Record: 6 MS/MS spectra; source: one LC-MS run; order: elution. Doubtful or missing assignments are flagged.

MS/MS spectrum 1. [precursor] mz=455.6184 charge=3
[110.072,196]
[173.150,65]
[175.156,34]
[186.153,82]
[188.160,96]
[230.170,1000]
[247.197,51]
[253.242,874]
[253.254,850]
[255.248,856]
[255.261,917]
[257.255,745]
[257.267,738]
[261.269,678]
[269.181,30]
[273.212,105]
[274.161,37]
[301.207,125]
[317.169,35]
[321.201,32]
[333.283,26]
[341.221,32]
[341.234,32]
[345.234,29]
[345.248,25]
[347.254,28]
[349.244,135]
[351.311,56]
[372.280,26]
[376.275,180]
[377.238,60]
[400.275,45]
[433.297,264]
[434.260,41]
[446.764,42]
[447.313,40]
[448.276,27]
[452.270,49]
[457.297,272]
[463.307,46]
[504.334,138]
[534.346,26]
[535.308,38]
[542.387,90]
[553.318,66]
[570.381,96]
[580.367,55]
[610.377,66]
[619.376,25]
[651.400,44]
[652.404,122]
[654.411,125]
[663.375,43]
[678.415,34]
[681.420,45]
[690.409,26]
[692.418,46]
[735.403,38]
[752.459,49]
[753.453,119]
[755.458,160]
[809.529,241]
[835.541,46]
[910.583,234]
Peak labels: 230.170 intact tag; 457.297 b3; 110.072 immonium H; 376.275 y1; 504.334 y3; 301.207 b1; 273.212 a1; 570.381 b4; 542.387 a4; 400.275 b2; 447.313 y2; 321.201 y4(2+); 372.280 a2
Top candidate: [TMT6plex]-AVGIPGHGAK[TMT6plex]
Estimated probability: 90%
Alternatives: none
PTMs: a TMT 6/10/11-plex tag on the N-terminus and a TMT 6/10/11-plex tag on K10

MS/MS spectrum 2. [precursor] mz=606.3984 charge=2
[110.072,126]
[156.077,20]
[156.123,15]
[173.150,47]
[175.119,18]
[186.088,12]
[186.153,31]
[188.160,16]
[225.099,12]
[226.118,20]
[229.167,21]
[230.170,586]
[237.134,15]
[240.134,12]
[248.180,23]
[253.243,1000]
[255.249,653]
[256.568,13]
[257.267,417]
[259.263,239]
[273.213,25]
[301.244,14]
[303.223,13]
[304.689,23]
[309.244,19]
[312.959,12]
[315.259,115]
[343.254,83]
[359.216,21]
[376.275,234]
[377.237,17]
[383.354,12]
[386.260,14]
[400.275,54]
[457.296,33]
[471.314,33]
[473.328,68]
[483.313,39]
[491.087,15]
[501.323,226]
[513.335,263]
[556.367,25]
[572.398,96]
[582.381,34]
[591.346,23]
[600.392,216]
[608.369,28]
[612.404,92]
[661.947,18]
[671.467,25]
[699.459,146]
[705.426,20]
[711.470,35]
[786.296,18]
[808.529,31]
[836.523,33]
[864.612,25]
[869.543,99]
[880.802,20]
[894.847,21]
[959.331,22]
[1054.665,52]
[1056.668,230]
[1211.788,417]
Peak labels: 230.170 intact tag; 1211.788 prec; 513.335 y2; 376.275 y1; 501.323 b3; 600.392 b4; 699.459 b5; 110.072 immonium H; 315.259 a1; 869.543 y6; 572.398 a4; 612.404 y3; 343.254 b1; 473.328 a3; 400.275 b2; 483.313 b3-H2O; 711.470 y4; 582.381 b4-H2O; 836.523 b6; 808.529 a6; 671.467 a5
Top candidate: [TMT6plex]-LGTVVHK[TMT6plex]
Estimated probability: 99%
Alternatives: none
PTMs: a TMT 6/10/11-plex tag on the N-terminus and a TMT 6/10/11-plex tag on K7

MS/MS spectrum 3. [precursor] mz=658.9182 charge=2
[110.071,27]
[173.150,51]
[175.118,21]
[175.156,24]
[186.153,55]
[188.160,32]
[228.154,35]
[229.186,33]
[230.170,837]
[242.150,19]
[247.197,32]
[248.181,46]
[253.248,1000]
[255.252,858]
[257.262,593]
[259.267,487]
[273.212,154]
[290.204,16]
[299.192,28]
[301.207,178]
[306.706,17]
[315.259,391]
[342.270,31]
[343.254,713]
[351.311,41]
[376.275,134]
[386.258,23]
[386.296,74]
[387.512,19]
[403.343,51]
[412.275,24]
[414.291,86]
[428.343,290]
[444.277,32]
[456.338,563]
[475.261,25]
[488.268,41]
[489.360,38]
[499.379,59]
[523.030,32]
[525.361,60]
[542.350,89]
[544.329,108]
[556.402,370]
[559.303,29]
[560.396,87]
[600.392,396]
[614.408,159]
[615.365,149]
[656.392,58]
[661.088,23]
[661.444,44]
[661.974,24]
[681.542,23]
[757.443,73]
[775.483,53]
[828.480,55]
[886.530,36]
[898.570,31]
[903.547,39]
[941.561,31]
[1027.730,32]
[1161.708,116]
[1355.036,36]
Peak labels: 230.170 intact tag; 301.207 b1; 273.212 a1; 376.275 y1; 542.350 b3; 560.396 y3; 414.291 b2; 386.296 a2; 757.443 b5; 656.392 b4; 828.480 b6; 775.483 y5; 661.444 y4; 903.547 y6; 489.360 y2; 941.561 b7
Top candidate: [TMT6plex]-ALQNTALK[TMT6plex]
Estimated probability: 90%
Alternatives: none
PTMs: a TMT 6/10/11-plex tag on the N-terminus and a TMT 6/10/11-plex tag on K8

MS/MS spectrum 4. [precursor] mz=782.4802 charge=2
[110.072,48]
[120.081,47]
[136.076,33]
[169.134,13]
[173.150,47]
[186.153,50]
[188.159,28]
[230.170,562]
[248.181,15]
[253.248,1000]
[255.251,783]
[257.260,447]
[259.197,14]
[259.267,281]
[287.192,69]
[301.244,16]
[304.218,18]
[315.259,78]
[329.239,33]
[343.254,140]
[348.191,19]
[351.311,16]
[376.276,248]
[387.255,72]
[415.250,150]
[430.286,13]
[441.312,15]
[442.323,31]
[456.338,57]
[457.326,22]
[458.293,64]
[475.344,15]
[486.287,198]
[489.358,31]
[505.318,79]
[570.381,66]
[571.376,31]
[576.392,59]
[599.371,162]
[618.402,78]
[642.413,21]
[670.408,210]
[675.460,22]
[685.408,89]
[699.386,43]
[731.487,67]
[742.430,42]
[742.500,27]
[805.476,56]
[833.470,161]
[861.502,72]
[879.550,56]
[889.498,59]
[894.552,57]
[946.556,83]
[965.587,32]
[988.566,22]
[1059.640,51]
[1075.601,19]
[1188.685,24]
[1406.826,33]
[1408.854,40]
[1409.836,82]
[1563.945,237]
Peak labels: 230.170 intact tag; 376.276 y1; 1563.945 prec; 670.408 b5; 486.287 b3; 599.371 b4; 833.470 b6; 415.250 b2; 946.556 b7; 505.318 y2; 618.402 y3; 387.255 a2; 287.192 b1; 731.487 y4; 458.293 a3; 894.552 y5; 805.476 a6; 1059.640 b8; 136.076 immonium Y; 965.587 y6; 571.376 a4; 1188.685 b9; 642.413 a5; 348.191 int LAY; 259.197 a1
Top candidate: [TMT6plex]-GQALAYLLEK[TMT6plex]
Estimated probability: 99%
Alternatives: none
PTMs: a TMT 6/10/11-plex tag on the N-terminus and a TMT 6/10/11-plex tag on K10

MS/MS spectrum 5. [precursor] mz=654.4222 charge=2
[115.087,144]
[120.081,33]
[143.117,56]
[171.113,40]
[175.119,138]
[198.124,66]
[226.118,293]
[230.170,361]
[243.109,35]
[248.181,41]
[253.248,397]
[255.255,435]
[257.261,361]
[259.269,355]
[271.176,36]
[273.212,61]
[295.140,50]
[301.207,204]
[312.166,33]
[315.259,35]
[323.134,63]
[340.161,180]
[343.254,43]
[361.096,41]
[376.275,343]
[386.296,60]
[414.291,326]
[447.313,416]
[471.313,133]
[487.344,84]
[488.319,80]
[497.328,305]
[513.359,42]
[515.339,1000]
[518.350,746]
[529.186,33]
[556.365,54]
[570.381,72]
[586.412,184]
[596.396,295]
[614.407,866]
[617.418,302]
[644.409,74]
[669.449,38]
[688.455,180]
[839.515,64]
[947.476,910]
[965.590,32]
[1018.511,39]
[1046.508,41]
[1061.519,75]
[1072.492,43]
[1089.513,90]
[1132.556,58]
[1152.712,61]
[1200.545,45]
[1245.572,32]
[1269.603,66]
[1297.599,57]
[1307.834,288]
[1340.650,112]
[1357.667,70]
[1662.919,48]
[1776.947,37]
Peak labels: 230.170 intact tag; 376.275 y1; 1307.834 prec; 343.254 b1; 315.259 a1; 120.081 immonium F; 965.590 y6
Top candidate: [TMT6plex]-ILSEFIK[TMT6plex]
Estimated probability: 35%
Alternatives: none

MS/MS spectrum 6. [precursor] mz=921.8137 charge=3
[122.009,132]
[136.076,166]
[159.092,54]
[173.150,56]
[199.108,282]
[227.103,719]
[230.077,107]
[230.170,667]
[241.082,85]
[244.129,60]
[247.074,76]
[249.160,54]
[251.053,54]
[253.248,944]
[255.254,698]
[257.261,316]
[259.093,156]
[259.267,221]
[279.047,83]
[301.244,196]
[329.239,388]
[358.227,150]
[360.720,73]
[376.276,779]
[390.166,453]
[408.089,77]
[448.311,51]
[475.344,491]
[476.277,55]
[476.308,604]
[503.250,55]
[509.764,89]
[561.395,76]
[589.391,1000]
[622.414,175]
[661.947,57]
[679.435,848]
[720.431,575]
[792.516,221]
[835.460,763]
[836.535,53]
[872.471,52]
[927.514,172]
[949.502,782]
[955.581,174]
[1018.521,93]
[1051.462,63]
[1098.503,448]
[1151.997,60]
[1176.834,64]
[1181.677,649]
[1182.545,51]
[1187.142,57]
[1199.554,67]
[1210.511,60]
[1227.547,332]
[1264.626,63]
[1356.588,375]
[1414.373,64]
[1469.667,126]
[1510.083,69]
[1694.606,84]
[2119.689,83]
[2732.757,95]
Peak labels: 589.391 b3; 679.435 y4; 949.502 b6; 376.276 y1; 835.460 b5; 227.103 int PE; 230.170 intact tag; 1181.677 y8; 476.308 b2; 720.431 b4; 475.344 y2; 390.166 int PEY; 1098.503 b7; 329.239 b1; 1356.588 b9; 1227.547 b8; 199.108 int PE-CO; 792.516 y5; 301.244 a1; 622.414 y3; 955.581 y6; 136.076 immonium Y; 259.093 int EE; 1469.667 b10; 230.077 int DN; 241.082 int EE-H2O; 279.047 int C[+45.9877]E; 408.089 int C[+45.9877]EE; 561.395 a3; 247.074 int MD; 1199.554 a8; 1210.511 b8-NH3; 503.250 int IPEY; 251.053 int C[+45.9877]E-CO; 448.311 a2
Top candidate: [+229.1629]-VFIMDNC[+45.9877]EELIPEYLGFVK[+229.1629]
Estimated probability: 90%
Alternatives: none

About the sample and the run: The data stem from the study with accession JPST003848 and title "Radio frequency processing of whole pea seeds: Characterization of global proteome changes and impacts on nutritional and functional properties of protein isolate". Sample source (organism): Lathyrus oleraceus subsp. oleraceus. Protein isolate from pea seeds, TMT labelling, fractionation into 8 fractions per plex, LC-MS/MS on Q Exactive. Sample conditions: material: seed protein isolate. The proteins underwent trypsin digestion. Mass spectrometer used: Q Exactive.